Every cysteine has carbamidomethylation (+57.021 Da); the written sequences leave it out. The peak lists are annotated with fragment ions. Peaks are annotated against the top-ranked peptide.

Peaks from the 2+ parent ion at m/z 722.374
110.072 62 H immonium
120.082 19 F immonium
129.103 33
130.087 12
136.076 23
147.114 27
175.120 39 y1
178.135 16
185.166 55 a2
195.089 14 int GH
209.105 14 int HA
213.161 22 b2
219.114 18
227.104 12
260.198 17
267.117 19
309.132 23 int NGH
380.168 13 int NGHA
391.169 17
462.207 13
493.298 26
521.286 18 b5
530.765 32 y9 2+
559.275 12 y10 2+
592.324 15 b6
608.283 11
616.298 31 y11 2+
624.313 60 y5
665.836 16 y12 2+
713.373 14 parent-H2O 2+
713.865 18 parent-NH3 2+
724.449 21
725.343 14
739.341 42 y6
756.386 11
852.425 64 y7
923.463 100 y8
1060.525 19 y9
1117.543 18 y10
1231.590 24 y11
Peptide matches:
* LVNGHALDSSFQR (99%)
PTMs: none; Chemical formula: C62H98N20O20; Calculated monoisotopic mass: 1442.7266 Da; Explained intensity: 72%; Order taken from the database: S9-Q12

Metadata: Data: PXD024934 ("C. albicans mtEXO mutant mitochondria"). The sample derives from Candida albicans. Experimental condition: material: isolated mitochondria; extract: FASP trypsin digest. The peptides come from proteins digested with trypsin. The measurements used LTQ Orbitrap Elite as the mass spectrometer and HCD for fragmentation.